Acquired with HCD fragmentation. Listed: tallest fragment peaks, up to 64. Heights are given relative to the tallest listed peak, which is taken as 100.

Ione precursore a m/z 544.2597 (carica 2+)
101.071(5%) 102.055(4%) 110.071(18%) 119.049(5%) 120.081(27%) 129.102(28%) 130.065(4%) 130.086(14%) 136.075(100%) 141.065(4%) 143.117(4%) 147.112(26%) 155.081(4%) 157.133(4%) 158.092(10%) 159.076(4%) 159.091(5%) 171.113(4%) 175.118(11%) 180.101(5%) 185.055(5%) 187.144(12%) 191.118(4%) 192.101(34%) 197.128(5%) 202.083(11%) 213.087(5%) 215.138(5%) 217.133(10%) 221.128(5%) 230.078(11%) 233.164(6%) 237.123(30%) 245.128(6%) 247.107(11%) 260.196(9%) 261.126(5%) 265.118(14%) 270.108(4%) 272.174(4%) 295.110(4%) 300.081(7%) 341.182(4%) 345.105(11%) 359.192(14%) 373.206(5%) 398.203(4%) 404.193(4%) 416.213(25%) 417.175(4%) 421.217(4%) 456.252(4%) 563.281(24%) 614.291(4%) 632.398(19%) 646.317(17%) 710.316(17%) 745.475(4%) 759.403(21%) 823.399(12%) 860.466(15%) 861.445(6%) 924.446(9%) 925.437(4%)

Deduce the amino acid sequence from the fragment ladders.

A precursor at m/z 544.2597 with charge 2+ means a neutral mass of 1086.505 Da.

y ladder, starting at 19.018 for water plus a proton, read from the C-terminus:
y1 147.112: +128.094 = K
y3 359.192: +212.080 = a gap that may be D + P (this step gives no order)
y4 416.213: +57.021 = G
y5 563.281: +147.068 = F
y6 710.316: +147.035 = M(+15.99)
y7 823.399: +113.083 = L/I
y8 924.446: +101.047 = T
Delta mass, final y ion to intact peptide (MH+): 163.07 = Y

The steps fix YTLM(ox)FG(212.080 Da)K, where a mass stands for residues that they leave open. I and L are not distinguished.

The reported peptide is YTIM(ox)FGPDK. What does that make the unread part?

Gap 212.080 -> PD (212.080)
Peptide mass: 1086.506 Da (calculated).

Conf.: 99%
Peaks accounted for: 120.081 = immonium F, 129.102 = y1-H2O, 130.086 = y1-NH3, 136.075 = immonium Y, 147.112 = y1, 155.081 = int GP, 187.144 = int TI-CO, 197.128 = int TI-H2O, 213.087 = int PD, 215.138 = int TI, 237.123 = a2, 247.107 = b2-H2O, 261.126 = int IM(ox), 265.118 = b2, 270.108 = int GPD, 295.110 = int M(ox)F, 341.182 = y3-H2O, 359.192 = y3, 398.203 = y4-H2O, 416.213 = y4, 417.175 = int FGPD, 563.281 = y5, 646.317 = y6-CH4SO, 710.316 = y6, 759.403 = y7-CH4SO, 823.399 = y7, 924.446 = y8